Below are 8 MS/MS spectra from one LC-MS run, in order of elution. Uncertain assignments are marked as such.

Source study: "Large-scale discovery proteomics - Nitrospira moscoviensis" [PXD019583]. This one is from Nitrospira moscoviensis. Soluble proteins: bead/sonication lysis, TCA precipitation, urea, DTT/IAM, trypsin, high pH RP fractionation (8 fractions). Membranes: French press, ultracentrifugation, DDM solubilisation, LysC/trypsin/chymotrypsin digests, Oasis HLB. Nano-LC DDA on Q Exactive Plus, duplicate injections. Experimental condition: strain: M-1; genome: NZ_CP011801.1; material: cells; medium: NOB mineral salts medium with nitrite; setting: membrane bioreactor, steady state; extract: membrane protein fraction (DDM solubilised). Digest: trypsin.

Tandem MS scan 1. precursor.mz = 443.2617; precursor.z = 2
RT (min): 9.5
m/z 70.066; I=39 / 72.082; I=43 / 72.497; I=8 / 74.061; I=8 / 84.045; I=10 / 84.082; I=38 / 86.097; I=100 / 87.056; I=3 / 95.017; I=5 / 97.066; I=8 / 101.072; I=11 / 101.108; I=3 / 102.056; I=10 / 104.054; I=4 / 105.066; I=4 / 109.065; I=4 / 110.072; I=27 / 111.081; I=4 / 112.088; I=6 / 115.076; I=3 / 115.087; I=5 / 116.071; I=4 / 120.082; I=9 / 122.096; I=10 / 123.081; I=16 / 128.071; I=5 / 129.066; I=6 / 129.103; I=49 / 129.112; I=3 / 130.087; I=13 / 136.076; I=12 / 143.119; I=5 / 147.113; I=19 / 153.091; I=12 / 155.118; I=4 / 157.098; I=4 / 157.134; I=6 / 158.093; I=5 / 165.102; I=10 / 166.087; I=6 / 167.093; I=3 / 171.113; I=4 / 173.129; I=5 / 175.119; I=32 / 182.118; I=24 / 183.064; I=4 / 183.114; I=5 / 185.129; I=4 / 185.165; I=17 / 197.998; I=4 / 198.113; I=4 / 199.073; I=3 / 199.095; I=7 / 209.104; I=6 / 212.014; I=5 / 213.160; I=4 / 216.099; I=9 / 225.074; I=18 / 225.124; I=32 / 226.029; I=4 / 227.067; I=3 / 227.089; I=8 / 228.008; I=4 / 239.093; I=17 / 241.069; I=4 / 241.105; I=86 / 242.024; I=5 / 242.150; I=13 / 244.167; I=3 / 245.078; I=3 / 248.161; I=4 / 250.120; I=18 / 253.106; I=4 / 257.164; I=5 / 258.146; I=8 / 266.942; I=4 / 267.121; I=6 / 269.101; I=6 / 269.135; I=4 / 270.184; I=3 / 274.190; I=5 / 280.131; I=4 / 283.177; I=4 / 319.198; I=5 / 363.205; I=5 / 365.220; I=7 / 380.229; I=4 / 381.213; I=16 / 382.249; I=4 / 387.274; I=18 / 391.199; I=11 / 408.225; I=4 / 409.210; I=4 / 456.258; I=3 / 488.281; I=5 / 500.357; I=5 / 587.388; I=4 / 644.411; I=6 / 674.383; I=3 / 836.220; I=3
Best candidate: unknown

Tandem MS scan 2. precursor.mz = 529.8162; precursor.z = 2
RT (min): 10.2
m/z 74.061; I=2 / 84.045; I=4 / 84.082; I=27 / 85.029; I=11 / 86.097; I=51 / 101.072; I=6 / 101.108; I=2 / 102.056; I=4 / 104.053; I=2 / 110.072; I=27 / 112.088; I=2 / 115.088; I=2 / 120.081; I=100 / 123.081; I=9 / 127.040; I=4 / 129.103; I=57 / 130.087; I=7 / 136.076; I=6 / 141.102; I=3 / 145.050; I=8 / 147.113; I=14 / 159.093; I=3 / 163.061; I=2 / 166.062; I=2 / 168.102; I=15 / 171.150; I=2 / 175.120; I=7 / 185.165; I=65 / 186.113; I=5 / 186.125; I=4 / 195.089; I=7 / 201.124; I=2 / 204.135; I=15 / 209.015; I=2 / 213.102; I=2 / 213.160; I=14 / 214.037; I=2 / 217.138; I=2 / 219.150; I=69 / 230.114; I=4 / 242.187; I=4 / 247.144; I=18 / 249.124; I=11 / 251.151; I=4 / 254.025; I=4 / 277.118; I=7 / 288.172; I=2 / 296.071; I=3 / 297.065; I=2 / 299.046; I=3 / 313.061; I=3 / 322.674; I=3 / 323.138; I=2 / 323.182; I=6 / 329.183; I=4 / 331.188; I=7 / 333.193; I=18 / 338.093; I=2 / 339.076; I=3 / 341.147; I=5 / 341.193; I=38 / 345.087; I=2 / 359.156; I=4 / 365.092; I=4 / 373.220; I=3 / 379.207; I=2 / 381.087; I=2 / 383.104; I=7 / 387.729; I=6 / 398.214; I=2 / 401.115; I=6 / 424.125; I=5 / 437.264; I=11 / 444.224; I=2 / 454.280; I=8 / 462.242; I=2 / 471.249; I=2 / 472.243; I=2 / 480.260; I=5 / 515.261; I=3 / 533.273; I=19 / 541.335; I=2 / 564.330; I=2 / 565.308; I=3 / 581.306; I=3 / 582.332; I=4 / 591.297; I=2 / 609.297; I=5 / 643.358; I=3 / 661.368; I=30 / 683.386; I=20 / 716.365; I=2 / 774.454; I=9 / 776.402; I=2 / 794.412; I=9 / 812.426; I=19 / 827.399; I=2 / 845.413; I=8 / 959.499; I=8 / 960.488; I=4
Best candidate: no reliable match
Part of the spectrum fits: VFETQIHGK, charge 2, m/z 529.79; its peaks: 147.113 = y1, 204.135 = y2, 247.144 = b2, 341.193 = y3, 454.280 = y4, 582.332 = y5, 683.386 = y6, 812.426 = y7, 959.499 = y8

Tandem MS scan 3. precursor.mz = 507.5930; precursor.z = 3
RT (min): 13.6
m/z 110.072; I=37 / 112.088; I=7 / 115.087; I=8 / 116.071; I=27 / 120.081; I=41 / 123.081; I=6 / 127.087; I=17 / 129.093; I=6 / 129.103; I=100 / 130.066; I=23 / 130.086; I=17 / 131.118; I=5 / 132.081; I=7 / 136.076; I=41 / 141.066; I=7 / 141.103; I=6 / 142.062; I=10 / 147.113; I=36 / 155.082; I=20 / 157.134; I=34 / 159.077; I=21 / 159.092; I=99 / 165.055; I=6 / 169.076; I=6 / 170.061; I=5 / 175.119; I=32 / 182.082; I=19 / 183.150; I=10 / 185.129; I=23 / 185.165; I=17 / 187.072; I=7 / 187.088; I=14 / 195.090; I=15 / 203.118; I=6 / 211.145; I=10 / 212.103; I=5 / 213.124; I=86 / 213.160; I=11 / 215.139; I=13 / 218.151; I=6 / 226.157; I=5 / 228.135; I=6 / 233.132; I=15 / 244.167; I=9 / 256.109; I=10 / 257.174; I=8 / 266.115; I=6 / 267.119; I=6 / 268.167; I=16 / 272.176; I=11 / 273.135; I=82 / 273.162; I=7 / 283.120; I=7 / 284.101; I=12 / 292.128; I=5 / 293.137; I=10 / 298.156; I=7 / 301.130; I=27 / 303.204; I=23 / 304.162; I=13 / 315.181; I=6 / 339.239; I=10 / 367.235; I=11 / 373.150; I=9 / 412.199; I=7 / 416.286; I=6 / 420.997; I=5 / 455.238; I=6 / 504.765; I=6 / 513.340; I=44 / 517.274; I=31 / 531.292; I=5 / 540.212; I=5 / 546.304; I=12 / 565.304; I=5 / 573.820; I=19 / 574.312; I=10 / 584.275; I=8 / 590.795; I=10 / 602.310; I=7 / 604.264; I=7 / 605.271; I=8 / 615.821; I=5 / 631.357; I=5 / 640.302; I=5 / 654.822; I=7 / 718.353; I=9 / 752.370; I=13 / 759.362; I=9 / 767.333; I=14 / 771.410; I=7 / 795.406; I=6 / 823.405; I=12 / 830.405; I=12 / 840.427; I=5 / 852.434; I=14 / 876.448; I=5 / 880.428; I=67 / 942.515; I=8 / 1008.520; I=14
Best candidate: NWKPNSREPAAGPP
Estimated confidence: weak
Peak annotations: 112.088 = immonium R-NH3, 116.071 = y1, 159.092 = immonium W, 213.124 = y2, 273.135 = a2, 283.120 = b2-H2O, 284.101 = b2-NH3, 301.130 = b2, 412.199 = b3-NH3, 455.238 = int PNSR, 584.275 = int PNSRE, 590.795 = b10++, 602.310 = y12-NH3++, 654.822 = b12++

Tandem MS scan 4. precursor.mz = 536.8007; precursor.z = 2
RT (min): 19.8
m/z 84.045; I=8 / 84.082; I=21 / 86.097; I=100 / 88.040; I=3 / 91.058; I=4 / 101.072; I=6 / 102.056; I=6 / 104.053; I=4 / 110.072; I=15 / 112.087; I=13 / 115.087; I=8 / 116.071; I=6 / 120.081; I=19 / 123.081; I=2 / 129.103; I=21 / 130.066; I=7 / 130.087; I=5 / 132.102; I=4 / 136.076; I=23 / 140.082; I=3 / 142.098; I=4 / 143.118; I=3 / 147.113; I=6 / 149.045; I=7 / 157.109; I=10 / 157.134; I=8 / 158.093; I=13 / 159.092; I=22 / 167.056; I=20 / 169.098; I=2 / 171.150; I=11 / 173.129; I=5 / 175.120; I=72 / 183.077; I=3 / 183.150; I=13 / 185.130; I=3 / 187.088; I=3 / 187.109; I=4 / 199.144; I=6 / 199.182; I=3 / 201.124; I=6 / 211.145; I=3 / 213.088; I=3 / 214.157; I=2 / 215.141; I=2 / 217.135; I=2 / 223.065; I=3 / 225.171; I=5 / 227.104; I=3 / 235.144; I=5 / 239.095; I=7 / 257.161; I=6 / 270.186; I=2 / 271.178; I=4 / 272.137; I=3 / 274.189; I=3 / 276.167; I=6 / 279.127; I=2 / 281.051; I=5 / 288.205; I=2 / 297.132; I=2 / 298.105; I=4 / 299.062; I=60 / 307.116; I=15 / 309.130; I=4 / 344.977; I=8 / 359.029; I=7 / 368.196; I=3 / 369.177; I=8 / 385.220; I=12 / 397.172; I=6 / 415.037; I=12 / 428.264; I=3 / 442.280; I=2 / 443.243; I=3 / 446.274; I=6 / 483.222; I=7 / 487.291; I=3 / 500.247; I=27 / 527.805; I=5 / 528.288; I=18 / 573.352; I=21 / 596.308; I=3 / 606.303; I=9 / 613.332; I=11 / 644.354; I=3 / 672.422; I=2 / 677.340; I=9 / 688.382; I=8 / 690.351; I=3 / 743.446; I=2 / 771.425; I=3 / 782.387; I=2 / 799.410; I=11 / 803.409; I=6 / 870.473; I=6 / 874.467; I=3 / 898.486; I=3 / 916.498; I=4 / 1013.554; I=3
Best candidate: DRLDLRER
Estimated confidence: weak
Peak annotations: 84.045 = immonium E-H2O, 86.097 = immonium L/I, 88.040 = a1, 102.056 = immonium E, 112.087 = immonium R-NH3, 157.109 = y1-H2O, 158.093 = y1-NH3, 175.120 = y1, 272.137 = b2, 368.196 = b3-NH3, 385.220 = b3, 443.243 = y3-NH3, 483.222 = b4-NH3, 500.247 = b4, 528.288 = precursor-NH3++, 573.352 = y4, 596.308 = b5-NH3, 613.332 = b5, 688.382 = y5, 898.486 = b7

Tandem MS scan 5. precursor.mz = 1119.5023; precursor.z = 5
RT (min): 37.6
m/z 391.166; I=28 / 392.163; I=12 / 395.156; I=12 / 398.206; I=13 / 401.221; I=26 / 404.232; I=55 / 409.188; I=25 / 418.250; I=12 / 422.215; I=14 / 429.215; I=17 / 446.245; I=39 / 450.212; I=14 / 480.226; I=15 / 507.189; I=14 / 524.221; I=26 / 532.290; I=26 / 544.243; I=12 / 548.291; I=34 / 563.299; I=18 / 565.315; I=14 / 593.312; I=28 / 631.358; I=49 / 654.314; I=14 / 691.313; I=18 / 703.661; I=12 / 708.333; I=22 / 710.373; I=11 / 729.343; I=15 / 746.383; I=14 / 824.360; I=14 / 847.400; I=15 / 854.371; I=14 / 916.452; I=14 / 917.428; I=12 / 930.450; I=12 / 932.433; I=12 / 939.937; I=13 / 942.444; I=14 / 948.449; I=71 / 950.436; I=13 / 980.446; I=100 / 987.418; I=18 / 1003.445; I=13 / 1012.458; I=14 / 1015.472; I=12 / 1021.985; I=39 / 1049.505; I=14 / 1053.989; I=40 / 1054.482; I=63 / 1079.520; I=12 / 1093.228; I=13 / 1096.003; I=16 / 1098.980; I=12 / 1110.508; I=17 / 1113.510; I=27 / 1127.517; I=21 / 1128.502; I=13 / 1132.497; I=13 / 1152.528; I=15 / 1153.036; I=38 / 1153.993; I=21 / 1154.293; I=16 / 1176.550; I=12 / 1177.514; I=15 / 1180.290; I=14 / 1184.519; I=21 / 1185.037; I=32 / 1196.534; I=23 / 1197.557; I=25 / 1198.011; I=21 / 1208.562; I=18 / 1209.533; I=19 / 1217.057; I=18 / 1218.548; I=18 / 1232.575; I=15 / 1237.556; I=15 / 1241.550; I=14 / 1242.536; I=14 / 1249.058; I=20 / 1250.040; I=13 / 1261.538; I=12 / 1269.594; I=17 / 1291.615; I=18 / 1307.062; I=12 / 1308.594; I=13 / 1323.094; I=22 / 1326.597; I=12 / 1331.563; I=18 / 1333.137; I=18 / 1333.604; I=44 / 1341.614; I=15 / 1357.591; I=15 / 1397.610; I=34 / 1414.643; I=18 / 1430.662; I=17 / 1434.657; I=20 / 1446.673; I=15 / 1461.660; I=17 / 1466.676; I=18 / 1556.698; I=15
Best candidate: unidentified

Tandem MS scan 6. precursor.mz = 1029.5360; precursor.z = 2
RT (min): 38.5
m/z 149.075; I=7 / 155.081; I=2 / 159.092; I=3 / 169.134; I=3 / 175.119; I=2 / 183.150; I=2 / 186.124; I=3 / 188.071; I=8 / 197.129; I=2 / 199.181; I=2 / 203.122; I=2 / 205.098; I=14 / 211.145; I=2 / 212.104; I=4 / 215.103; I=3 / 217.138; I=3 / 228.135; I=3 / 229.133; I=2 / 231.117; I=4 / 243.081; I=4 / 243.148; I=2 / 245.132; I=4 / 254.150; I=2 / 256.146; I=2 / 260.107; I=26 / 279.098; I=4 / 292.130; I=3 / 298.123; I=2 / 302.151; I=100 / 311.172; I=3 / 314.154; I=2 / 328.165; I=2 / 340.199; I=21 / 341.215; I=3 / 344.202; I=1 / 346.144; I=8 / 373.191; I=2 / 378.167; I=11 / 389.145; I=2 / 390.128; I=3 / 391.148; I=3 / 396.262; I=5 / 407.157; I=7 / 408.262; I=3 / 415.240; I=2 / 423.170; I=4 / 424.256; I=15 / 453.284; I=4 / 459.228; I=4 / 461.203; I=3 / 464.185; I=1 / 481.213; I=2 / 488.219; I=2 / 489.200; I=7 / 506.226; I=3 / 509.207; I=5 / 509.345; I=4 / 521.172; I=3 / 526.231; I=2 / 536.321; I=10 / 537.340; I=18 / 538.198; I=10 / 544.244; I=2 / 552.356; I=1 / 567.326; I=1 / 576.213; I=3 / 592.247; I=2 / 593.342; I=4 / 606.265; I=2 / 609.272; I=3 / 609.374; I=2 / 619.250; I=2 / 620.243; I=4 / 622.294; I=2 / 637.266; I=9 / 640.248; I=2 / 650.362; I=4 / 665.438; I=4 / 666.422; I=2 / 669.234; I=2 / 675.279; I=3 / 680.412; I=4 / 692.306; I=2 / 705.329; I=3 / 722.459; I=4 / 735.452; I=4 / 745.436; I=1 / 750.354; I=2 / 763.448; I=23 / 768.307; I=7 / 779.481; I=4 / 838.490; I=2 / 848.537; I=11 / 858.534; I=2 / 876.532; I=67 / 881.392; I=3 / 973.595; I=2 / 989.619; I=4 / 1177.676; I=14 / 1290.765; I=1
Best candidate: no reliable match

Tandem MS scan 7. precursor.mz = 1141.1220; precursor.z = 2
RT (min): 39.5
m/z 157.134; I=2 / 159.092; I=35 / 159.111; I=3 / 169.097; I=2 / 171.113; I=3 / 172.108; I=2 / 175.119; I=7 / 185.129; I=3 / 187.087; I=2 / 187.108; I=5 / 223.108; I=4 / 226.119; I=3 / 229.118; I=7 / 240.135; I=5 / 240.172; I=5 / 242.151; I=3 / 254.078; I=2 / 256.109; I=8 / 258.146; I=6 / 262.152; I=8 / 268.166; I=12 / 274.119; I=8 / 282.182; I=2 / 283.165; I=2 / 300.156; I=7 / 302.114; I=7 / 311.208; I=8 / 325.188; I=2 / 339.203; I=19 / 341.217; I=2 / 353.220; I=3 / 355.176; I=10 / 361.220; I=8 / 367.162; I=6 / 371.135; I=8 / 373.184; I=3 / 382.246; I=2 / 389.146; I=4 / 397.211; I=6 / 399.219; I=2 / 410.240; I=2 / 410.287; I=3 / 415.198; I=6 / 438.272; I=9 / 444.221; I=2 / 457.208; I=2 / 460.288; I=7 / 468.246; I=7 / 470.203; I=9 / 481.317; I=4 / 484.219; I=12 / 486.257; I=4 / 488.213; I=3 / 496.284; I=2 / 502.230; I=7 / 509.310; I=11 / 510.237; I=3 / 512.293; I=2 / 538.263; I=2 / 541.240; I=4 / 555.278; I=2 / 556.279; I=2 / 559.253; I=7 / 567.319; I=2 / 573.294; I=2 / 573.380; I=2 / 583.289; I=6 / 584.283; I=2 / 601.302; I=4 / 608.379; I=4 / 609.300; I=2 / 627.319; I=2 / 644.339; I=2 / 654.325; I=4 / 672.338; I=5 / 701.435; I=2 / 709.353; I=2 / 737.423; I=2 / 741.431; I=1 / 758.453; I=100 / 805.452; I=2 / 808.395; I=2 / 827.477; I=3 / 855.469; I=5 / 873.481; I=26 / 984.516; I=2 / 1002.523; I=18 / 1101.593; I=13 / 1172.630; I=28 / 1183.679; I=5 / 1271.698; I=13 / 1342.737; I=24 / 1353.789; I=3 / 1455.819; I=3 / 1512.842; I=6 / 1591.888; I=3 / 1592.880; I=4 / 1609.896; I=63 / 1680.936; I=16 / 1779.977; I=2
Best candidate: no confident match

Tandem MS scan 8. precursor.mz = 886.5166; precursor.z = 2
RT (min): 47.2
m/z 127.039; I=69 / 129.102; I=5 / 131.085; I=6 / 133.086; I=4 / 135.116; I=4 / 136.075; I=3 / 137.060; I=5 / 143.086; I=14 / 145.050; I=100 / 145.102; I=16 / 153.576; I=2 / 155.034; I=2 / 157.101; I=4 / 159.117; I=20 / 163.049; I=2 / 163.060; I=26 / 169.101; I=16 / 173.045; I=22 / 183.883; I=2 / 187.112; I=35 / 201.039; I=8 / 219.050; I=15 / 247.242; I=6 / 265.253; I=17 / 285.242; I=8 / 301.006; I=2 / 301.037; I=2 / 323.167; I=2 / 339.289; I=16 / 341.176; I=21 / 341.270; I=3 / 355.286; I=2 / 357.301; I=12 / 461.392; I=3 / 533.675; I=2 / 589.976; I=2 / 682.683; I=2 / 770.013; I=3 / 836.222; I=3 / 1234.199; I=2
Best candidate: not identified